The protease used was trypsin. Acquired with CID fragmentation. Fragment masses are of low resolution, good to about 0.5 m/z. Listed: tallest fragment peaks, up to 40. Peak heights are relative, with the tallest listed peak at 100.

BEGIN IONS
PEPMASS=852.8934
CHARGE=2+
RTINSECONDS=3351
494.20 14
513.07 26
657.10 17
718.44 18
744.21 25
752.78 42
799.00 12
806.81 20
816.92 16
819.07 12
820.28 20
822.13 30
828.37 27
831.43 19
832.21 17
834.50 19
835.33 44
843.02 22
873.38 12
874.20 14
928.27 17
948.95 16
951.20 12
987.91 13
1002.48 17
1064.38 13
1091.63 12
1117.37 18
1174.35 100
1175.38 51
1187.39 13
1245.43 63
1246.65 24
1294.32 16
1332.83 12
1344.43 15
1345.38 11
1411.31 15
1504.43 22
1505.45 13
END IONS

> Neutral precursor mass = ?
1703.772 Da = 2 × (m/z − 1.00728).

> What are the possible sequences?
TVGCVAGDEESYTVFK - 99%

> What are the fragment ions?
494.20  y(4)
657.10  y(5)
744.21  y(6)
873.38  y(7)
1002.48  y(8)
1117.37  y(9)
1174.35  y(10)
1245.43  y(11)
1344.43  y(12)
1504.43  y(14)
752.78  y(14)++
513.07  b(6)-H2O
1294.32  b(13)-H2O
1175.38  y(10) isotope
1345.38  y(12) isotope
1505.45  y(14) isotope

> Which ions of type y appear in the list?
y4, y5, y6, y7, y8, y9, y10, y11, y12 and y14.

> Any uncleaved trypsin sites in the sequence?
It has none.

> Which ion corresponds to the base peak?
m/z: 1174.35 | Ion: y(10) | Description: the last 10 residues (GDEESYTVFK), charge 1+

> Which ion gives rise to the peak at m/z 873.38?
m/z 873.38 corresponds to y(7), i.e. the last 7 residues (ESYTVFK), charge 1+.